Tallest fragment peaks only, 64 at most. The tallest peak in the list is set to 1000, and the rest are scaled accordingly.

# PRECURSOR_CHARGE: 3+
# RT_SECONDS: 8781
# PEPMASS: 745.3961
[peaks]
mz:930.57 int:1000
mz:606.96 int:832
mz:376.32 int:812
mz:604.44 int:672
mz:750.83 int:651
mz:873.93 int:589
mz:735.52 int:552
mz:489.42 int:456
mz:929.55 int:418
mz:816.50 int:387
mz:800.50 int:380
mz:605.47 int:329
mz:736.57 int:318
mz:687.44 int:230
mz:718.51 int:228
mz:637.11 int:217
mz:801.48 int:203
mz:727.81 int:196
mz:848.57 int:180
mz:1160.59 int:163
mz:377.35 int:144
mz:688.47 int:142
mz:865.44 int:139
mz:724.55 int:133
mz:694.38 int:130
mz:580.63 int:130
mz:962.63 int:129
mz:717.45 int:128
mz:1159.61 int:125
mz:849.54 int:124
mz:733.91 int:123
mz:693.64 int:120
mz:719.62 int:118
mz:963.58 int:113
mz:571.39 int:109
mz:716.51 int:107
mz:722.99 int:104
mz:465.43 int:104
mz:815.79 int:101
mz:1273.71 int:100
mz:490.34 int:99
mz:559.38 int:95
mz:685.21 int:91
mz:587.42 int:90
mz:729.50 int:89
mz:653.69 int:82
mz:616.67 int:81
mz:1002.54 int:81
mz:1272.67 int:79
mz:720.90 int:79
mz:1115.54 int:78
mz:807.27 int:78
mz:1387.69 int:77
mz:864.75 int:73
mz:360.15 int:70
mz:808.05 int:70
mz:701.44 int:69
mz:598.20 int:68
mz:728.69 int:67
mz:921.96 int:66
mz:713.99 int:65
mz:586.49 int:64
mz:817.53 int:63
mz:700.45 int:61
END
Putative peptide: [TMT6plex]-SNQQ[Deamidated]LENDLNLMDIK[TMT6plex] (50%); alternatively [TMT6plex]-SN[Deamidated]QQLENDLNLMDIK[TMT6plex] (20%); alternatively [TMT6plex]-SNQQLEN[Deamidated]DLNLMDIK[TMT6plex] (15%); alternatively [TMT6plex]-SNQ[Deamidated]QLENDLNLMDIK[TMT6plex] (10%)
Too few site-determining ions to place the modification firmly.
Interpreted peaks for the leading candidate: 376.32 y1, 489.42 y2, 604.44 y3, 735.52 y4, 848.57 y5, 962.63 y6, 559.38 b3, 930.57 b6, 1159.61 b8, 580.63 b8++, 1272.67 b9, 637.11 b9++, 750.83 b11++, 586.49 y3-H2O, 718.51 y4-NH3, 571.39 b8-H2O++, 717.45 y10++ or y4-H2O, 377.35 y1 isotope, 490.34 y2 isotope, 605.47 y3 isotope, 719.62 y4-NH3 isotope, 736.57 y4 isotope, 849.54 y5 isotope

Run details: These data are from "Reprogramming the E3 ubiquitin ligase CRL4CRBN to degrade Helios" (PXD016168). Derived from Homo sapiens. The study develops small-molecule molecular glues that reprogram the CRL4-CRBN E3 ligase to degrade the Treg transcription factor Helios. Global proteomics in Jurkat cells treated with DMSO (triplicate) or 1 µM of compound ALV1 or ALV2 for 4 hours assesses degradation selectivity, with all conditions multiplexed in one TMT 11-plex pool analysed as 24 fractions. Sample details: run type: fraction series; strain: Jurkat; material: cells; health: T-cell acute lymphoblastic leukemia cell line; time: 4 hours; tmt channels: vehicle (DMSO) x3, ALV1 1 µM, ALV2 1 µM; fraction: 23. Digestion enzyme: trypsin. Precursors were fragmented using CID; instrument: Orbitrap Fusion Lumos. The fragment scans are low resolution (about ±0.5 m/z).